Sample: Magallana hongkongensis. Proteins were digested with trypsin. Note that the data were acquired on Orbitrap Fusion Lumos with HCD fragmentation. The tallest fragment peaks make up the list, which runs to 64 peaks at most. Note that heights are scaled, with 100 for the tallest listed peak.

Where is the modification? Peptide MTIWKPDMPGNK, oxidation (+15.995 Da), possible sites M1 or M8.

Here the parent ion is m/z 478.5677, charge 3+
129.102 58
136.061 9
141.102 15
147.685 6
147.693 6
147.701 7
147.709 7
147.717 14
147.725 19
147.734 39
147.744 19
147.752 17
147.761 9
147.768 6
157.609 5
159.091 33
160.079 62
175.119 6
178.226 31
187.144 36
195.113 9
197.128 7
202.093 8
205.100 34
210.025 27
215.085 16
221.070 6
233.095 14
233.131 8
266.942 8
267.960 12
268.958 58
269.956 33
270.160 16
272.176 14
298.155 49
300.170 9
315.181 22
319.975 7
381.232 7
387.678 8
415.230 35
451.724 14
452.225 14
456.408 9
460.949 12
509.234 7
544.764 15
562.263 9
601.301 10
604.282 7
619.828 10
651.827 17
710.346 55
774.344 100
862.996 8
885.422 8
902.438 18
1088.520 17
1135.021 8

Take y11^2 at 651.827, y7 at 774.344 and y8 at 902.438: this evidence fits M8 and not M1. M8 is the site: MTIWKPDM(ox)PGNK.

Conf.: near certain
Identified fragments: 415.230: y4, 562.263: y5, 774.344: y7, 387.678: y7^2, 902.438: y8, 451.724: y8^2, 1088.520: y9, 544.764: y9^2, 601.301: y10^2, 651.827: y11^2, 233.095: b2, 129.102: y1-18, 710.346: y7-64, 885.422: y8-17, 619.828: y11-64^2, 215.085: b2-18, 205.100: a2, 159.091: imm W, 452.225: y8^2 isotope